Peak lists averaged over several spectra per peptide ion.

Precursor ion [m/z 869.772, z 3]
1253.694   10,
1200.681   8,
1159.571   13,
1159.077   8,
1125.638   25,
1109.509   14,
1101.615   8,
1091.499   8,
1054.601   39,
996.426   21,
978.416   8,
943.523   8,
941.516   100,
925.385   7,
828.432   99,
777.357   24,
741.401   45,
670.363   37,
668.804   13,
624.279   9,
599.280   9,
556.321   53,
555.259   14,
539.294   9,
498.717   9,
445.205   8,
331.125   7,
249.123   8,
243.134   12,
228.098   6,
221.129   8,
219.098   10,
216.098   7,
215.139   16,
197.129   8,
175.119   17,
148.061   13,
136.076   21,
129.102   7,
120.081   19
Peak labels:
- y1+ +R, 175.12
- y5+, 556.32
- y6+ +N, 670.36
- y7+ +A, 741.40
- y8+ +S, 828.43
- y9+ +I, 941.52
- y10+ +I, 1054.60
- y11+ +A, 1125.64
- y12+ +Q, 1253.69
- b2+ +FT, 249.12
- b9+, 925.39
- b10+ +A, 996.43
- b11+ +L, 1109.51
- y5-NH3+, 539.29
- b10-H2O+, 978.42
- b11-H2O+, 1091.50
- a2+, 221.13
- int(SQ), 216.10
- immonium F, 120.08
Interpretation: FTGSETSSQALSSAQAIISANPGLNR, 99%
PTMs: none
Backbone bonds with an ion: 13 of 25

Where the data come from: Sample species: Escherichia coli. Fragmented by HCD.